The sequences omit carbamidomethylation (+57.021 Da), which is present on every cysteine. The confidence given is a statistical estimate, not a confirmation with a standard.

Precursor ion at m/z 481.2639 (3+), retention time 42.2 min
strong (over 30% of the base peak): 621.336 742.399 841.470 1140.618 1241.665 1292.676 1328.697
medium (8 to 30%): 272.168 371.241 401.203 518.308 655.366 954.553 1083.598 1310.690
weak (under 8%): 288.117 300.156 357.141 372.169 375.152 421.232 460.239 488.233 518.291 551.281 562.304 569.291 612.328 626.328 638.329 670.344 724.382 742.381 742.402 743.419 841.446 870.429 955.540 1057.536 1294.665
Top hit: LSTGELVSHFVPR
How sure: 99%
Mods: none
Chemical formula: C65H104N18O19
Error: -1.8 ppm
Share of listed intensity explained: 83%
Cleavages seen: 11 of 12
Taxon: Chryseobacterium nematophagum
Residues the ladder does not order: P12-R13
Marked peaks:
742.399: y6
1328.697: y12
1241.665: y11
621.336: y11++
841.470: y7
1140.618: y10
954.553: y8
518.308: y4
655.366: y5
1310.690: y12-H2O
1083.598: y9
272.168: y2
371.241: y3
401.203: internal TGEL
488.233: b5
724.382: y6-H2O
375.152: internal STGE
300.156: internal GEL
612.328: y11-H2O++
460.239: a5
421.232: y7++
288.117: internal TGE
562.304: y10-NH3++
372.169: internal SHF

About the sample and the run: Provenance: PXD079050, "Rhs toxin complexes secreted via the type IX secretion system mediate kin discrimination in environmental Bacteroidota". The sample was obtained from Chryseobacterium nematophagum. Recorded for this sample: material: culture supernatant (secreted proteins); time: overnight culture; extract: TCA precipitation. Digestion was done with trypsin. For these measurements the instrument was timsTOF HT.